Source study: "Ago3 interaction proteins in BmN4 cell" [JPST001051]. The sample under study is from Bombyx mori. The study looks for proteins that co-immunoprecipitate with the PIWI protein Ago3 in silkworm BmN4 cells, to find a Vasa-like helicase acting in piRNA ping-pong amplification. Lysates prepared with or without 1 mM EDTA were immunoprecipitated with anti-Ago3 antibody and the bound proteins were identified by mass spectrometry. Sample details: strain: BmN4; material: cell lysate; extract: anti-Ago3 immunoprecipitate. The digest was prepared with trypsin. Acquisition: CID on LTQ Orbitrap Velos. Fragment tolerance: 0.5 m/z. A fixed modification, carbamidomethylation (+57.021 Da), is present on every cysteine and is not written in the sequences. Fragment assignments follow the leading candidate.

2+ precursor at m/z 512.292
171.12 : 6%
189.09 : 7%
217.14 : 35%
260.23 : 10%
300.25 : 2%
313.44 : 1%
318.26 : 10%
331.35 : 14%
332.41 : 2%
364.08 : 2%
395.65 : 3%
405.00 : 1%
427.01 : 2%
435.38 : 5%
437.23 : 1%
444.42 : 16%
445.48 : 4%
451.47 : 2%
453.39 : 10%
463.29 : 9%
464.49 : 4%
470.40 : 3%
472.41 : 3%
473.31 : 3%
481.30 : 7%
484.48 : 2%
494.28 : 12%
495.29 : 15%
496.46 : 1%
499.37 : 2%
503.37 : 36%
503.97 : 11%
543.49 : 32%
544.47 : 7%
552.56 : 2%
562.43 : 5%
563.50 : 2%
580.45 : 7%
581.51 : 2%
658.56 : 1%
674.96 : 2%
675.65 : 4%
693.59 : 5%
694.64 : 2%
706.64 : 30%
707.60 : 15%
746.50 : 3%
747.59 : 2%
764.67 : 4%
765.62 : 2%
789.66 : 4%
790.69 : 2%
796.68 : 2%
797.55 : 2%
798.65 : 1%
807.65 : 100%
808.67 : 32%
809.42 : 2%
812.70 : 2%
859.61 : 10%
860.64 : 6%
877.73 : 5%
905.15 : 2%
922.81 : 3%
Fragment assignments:
y2 +LK: 260.23
y3 +A: 331.35
y4 +L: 444.42
y5 +V: 543.49
y6 +Y: 706.64
y7 +T: 807.65
b2 +TD: 217.14
b3 +T: 318.26
b4 +Y: 481.30
b5 +V: 580.45
b6 +L: 693.59
y7-H2O: 789.66
b3-H2O: 300.25
b4-H2O: 463.29
b5-H2O: 562.43
b7-H2O: 746.50
b8-H2O: 859.61
precursor-H2O 2+: 503.37
y4 M+1: 445.48
y5 M+1: 544.47
b5-H2O M+1: 563.50
b5 M+1: 581.51
b6 M+1: 694.64
y6 M+1: 707.60
b7-H2O M+1: 747.59
y7-H2O M+1: 790.69
y7 M+1: 808.67
b8-H2O M+1: 860.64
Ranking:
  TDTYVLALK (confident)
Modified residues: none
Matched intensity: 75%
Backbone bonds with an ion: 6 of 8
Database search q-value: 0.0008
Observed mass: 1022.569 Da
Residues whose order the peaks leave open: T1-D2, L8-K9